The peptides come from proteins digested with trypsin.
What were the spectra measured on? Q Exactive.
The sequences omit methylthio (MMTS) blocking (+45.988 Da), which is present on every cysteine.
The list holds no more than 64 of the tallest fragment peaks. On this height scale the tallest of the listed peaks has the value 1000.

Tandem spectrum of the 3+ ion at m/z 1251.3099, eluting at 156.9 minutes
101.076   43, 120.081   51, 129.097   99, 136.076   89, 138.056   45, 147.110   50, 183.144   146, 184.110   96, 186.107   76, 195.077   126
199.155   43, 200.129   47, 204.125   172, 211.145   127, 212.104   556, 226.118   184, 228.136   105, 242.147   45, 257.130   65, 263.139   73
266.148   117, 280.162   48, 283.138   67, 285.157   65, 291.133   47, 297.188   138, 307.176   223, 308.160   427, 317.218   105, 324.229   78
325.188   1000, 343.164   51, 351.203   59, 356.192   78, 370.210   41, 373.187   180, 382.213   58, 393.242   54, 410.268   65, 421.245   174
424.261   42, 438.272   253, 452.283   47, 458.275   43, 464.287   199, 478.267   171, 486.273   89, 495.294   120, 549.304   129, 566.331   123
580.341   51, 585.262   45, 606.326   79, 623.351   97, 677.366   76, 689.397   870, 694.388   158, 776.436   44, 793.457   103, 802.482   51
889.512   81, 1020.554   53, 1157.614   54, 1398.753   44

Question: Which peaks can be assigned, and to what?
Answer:
120.081 → imm(F)
136.076 → imm(Y)
147.110 → y(1)
184.110 → a(2)
195.077 → b(2)-NH3
211.145 → internal PL
212.104 → b(2)
226.118 → internal PQ
228.136 → internal NI
263.139 → internal VY
283.138 → internal PNA
285.157 → internal NIG
297.188 → a(3)
307.176 → b(3)-H2O
308.160 → b(3)-NH3
317.218 → y(3)
324.229 → internal PLL
325.188 → b(3)
343.164 → internal LDN
356.192 → internal NLQ
373.187 → internal PQF
421.245 → b(4)-NH3
438.272 → b(4)
464.287 → y(4)
478.267 → b(5)-NH3
486.273 → internal IPQF
495.294 → b(5)
549.304 → b(6)-NH3
566.331 → b(6)
606.326 → b(7)-NH3
623.351 → b(7)
677.366 → b(8)-NH3
689.397 → y(6)
694.388 → b(8)
776.436 → b(9)-NH3
793.457 → b(9)
802.482 → y(7)
889.512 → y(8)
1020.554 → y(9)
1157.614 → y(10)
1398.753 → y(12)

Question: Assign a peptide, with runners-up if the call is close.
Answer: NPLLGAGAVYLDNIGNLQCPNAVLQHMSIPQFLGK, firm

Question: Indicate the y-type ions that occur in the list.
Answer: y1, y3, y4, y6, y7, y8, y9, y10 and y12.

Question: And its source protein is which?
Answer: Cysteine protease inhibitor 10 (O24383), residues 31 to 65; the same sequence is also encoded elsewhere (other genes: 9).

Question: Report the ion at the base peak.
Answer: Assignment for m/z 325.188: b(3), i.e. the first 3 residues (NPL), charge 1+.

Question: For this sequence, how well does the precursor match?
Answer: The m/z calculates to 1251.3089, so the error is +0.8 ppm.